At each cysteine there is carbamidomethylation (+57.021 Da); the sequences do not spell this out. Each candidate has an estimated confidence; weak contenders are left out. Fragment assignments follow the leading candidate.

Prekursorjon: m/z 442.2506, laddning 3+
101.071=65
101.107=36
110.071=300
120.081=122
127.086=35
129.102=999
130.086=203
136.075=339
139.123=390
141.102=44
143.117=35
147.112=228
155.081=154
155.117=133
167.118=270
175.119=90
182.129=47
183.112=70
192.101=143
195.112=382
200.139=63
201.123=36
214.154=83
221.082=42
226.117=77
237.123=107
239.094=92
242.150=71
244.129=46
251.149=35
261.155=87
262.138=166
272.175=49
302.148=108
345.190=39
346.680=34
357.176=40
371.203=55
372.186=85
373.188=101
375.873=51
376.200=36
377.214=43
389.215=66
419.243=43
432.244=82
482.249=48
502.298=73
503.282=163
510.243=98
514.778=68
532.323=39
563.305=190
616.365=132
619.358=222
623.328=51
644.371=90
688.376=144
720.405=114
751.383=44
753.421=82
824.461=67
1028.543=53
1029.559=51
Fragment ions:
101.11,a1
110.07,imm. H
120.08,imm. F
129.10,y1-18
130.09,y1-17
147.11,y1
182.13,b2-18
183.11,b2-17
200.14,b2
226.12,int APG
242.15,int LAG
244.13,y2-18
262.14,y2
302.15,int PGF
346.68,b7-17^2
357.18,int AGLD
373.19,int APGF
375.87,y11^3
377.21,y7^2
432.24,y4
503.28,y5
510.24,int PGFAH
514.78,y10^2
563.31,y11^2
616.37,y6
623.33,int PGFAHL
753.42,y7
824.46,y8
1028.54,y10
Suggested sequence: KAPGFAHLAGLDK, 99%
Modified residues: none
Chemical formula: C61H97N17O16
Precursor mass error: +0.0 ppm
Matched intensity: 50%
Protein: NADH dehydrogenase [ubiquinone] iron-sulfur protein 2, mitochondrial (NDUFS2, O75306)
Position in protein: 425-437
Measured neutral mass: 1323.730 Da

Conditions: Species: Homo sapiens. These are HCD spectra.